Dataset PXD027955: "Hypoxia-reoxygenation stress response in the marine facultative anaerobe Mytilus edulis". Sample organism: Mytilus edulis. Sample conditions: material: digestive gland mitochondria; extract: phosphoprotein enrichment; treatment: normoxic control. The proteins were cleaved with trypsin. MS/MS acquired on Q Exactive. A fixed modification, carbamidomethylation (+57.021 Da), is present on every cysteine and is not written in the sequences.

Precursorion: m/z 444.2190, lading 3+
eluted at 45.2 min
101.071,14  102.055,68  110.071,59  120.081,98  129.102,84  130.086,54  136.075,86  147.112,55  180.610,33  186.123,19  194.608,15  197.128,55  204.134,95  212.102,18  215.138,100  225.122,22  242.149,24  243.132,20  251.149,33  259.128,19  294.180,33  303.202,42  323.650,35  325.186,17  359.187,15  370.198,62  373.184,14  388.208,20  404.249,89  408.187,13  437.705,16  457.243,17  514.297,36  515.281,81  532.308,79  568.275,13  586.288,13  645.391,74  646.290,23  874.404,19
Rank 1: HLHEEVEYFK
Certainty: 0.99
Close rivals: -
Calculated monoisotopic mass: 1329.6354 Da; Matched intensity: 50%; Bonds covered: 8 of 9; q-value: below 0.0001; Protein: EP protein (Q6UQ16); Position in protein: 95-104; Organism: Mytilus edulis; Precursor neutral mass: 1329.635 Da; Stretches of unproven order: H1-L2
Fragment annotation:
m/z 147.11: y1
m/z 294.18: y2
m/z 457.24: y3
m/z 586.29: y4
m/z 251.15: b2
m/z 388.21: b3
m/z 194.61: b3++
m/z 259.13: b4++
m/z 646.29: b5
m/z 323.65: b5++
m/z 373.18: b6++
m/z 874.40: b7
m/z 437.71: b7++
m/z 129.10: y1-H2O
m/z 130.09: y1-NH3
m/z 568.28: y4-H2O
m/z 370.20: b3-H2O
m/z 102.06: imm(E)
m/z 110.07: imm(H)
m/z 120.08: imm(F)
m/z 136.08: imm(Y)